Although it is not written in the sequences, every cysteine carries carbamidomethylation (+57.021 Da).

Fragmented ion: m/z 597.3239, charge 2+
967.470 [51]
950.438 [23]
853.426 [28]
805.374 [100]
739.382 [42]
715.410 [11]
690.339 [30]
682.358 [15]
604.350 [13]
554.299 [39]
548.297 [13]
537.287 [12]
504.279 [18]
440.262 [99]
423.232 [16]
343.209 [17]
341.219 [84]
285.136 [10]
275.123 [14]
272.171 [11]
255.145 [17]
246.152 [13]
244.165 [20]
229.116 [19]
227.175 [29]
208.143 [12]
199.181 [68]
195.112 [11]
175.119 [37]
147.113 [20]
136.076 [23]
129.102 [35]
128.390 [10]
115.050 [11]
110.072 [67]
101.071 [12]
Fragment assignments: 101.071 -> imm. Q, 175.119 -> y1, 195.112 -> int. PP, 199.181 -> a2, 227.175 -> b2, 246.152 -> y2, 341.219 -> b3, 343.209 -> y3, 423.232 -> y4-NH3, 440.262 -> y4, 554.299 -> y5, 682.358 -> y6, 739.382 -> y7, 853.426 -> y8, 950.438 -> y9-NH3, 967.470 -> y9
Sequence: LLNNGQNPPAR
Estimated confidence: almost certain
Formula: C50H84N18O16; Calculated mass: 1192.6313 Da; Mass error: +1.7 ppm; Backbone bonds with an ion: 9 of 10; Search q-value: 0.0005; Specificity: one end was not made by the enzyme; Residues whose order the peaks leave open: none

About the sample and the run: Protease used: trypsin. Instrument and fragmentation method: Q Exactive HF, HCD.